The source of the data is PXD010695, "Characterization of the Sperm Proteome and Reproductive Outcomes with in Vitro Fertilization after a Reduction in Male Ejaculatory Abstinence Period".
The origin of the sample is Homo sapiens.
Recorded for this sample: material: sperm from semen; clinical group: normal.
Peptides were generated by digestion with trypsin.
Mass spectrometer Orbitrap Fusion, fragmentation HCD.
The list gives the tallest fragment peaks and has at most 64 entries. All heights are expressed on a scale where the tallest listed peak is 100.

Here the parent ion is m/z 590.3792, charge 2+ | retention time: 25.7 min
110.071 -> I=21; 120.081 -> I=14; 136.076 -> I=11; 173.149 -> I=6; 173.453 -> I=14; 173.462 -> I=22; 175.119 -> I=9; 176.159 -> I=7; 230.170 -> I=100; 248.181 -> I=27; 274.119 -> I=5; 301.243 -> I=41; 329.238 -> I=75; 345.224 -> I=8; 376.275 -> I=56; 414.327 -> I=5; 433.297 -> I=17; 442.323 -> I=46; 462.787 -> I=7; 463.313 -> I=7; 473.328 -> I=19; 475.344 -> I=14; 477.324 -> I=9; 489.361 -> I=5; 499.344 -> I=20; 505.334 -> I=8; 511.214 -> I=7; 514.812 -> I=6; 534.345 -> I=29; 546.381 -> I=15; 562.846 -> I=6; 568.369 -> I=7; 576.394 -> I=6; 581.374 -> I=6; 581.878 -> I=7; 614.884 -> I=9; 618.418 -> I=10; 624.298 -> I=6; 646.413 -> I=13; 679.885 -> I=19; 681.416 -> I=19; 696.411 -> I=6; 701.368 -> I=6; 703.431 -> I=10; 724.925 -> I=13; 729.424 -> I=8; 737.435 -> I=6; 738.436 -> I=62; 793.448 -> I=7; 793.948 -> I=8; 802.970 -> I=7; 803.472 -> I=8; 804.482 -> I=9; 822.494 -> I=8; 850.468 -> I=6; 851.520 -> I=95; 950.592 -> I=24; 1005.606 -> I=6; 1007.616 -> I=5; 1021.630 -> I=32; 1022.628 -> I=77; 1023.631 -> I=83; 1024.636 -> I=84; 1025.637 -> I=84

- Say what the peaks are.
  376.275 (y(1) +K[TMT6plex]), 477.324 (y(2) +T), 534.345 (y(3) +G), 681.416 (y(4) +F), 738.436 (y(5) +G), 851.520 (y(6) +L), 329.238 (b(1) +[TMT6plex]-V), 442.323 (b(2) +L), 499.344 (b(3) +G), 646.413 (b(4) +F), 703.431 (b(5) +G), 804.482 (b(6) +T), 301.243 (a(1)), 414.327 (a(2)), 618.418 (a(4)), 581.374 (precursor-H2O^2+), 120.081 (immonium F), 230.170 (tag ion), 581.878 (precursor-H2O^2+ isotope)

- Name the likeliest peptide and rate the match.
  [TMT6plex]-VLGFGTK[TMT6plex]
Match confidence: 0.99

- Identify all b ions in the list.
  b1, b2, b3, b4, b5 and b6.

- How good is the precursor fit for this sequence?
  Expected m/z 590.3787; deviation +0.8 ppm.